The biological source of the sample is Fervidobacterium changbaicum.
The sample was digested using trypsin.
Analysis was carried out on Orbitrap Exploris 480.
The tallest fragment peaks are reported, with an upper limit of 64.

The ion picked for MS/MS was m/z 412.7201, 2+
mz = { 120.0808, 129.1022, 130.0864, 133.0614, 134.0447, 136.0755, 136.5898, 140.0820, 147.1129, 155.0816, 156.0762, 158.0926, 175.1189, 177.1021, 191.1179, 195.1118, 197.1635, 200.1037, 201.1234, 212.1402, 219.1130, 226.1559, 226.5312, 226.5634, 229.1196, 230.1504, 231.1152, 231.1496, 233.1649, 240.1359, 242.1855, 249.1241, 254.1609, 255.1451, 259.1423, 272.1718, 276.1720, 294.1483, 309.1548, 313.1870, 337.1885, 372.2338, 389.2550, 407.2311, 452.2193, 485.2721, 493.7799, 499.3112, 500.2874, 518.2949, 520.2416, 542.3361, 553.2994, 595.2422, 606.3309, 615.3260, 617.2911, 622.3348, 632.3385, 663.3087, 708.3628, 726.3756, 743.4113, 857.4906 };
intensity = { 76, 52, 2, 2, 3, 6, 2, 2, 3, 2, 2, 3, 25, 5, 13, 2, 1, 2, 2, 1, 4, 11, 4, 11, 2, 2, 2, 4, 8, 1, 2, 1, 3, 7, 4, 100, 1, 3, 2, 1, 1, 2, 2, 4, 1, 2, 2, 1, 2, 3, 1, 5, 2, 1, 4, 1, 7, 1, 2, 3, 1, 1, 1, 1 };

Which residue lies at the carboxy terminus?
K, that is, lysine.

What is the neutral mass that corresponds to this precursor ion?
823.426 Da, found by subtracting 1.00728 from the m/z and multiplying the difference by 2.

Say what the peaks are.
120.08	imm(F)
129.10	y(1)-H2O
130.09	y(1)-NH3
147.11	y(1)
191.12	a(2)
219.11	b(2)
230.15	y(2)-CH4SO
294.15	y(2)
313.19	int(AQI)
407.23	y(3)
606.33	y(5)

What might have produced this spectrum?
1. AFAQIM[Oxidation]K	fairly confident

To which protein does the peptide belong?
Galactose-1-phosphate uridylyltransferase (galT, A0ABX5QPN1), residues 253 to 259.

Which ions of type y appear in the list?
y1, y2, y3 and y5.